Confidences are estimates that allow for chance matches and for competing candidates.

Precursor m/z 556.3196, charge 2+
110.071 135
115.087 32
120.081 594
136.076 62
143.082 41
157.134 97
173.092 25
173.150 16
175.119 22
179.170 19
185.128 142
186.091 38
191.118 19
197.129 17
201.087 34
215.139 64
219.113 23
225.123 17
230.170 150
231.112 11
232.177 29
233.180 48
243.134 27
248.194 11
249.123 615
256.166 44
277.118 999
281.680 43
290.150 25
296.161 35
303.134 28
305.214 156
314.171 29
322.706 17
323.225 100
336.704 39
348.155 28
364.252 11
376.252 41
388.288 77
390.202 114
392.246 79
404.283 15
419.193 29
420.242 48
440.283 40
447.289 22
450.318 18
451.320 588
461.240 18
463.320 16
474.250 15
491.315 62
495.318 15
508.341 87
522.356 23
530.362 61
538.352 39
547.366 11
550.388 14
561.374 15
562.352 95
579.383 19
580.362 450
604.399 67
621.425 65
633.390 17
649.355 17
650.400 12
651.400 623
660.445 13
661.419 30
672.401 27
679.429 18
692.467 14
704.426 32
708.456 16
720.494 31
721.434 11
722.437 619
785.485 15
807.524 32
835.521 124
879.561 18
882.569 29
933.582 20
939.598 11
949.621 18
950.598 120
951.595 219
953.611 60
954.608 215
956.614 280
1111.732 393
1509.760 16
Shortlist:
* FEIAAEK(+304.21) (0.95)
Formula: C45[13C]7H83N9[15N]2O15
Precursor error: +0.1 ppm
Cleavages seen: 5 of 6
Neutral mass: 1110.625 Da
Assigned peaks: int AA-CO = 115.087, imm(F) = 120.081, int AA = 143.082, int IA-CO = 157.134, int AE-CO = 173.092, int IA = 185.128, int AE = 201.087, int EI-CO = 215.139, int EI-H2O = 225.123, int EI = 243.134, a2 = 249.123, int IAA = 256.166, b2 = 277.118, int EIA-H2O = 296.161, tag ion = 305.214, int EIA = 314.171, b3 = 390.202, y1 = 451.320, b4 = 461.240, y2-H2O = 562.352, y2 = 580.362, y3-H2O = 633.390, y3 = 651.400, y4-H2O = 704.426, y4 = 722.437, y5 = 835.521

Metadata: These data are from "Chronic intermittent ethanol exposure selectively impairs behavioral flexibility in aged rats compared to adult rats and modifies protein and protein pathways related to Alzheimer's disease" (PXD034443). The specimen is from Rattus norvegicus. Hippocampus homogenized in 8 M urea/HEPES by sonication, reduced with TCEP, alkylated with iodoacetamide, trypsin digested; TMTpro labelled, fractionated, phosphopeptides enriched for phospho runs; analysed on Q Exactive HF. Experimental condition: material: hippocampus; time: young adult (8 weeks old at start); tmt mix: ethanol gavage and water gavage rats; fraction: 15. The sample was digested using trypsin. These spectra were measured on Q Exactive HF.